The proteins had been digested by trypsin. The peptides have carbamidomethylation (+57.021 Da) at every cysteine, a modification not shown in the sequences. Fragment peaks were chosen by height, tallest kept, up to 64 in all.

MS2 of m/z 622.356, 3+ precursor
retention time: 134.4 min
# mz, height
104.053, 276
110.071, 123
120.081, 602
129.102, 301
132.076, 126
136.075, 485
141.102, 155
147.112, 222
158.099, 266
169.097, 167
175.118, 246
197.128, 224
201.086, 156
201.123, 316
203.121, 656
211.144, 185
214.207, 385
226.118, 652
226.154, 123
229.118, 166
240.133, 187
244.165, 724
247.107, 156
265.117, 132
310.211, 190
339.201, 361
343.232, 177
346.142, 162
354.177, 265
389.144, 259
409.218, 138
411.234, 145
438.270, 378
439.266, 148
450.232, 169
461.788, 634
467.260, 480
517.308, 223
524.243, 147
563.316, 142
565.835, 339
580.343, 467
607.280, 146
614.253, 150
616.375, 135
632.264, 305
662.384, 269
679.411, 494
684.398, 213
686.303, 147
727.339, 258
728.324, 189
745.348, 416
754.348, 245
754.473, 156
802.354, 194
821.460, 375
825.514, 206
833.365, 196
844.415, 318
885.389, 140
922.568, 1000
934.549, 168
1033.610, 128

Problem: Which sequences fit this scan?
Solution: EYNPQIVVPAANIIVPK (0.99)

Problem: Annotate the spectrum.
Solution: 129.102 = y1-18, 136.075 = Y immonium, 147.112 = y1, 226.154 = y2-18, 240.133 = int PAA, 244.165 = y2, 265.117 = a2, 310.211 = int IVP, 339.201 = int PQI, 343.232 = y3, 354.177 = int PAAN, 389.144 = b3-18, 438.270 = int PQIV, 461.788 = y9^2, 467.260 = int PAANI, 580.343 = int PAANII, 614.253 = b5-18, 632.264 = b5, 727.339 = b6-18, 728.324 = b6-17, 745.348 = b6, 754.473 = y7, 825.514 = y8, 844.415 = b7, 922.568 = y9

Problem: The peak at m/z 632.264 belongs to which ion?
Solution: That peak, m/z 632.264, is b5: the first 5 residues (EYNPQ), charge 1+.

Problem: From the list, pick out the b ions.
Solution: b5, b6 and b7.

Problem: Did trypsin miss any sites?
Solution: Missed sites: 0.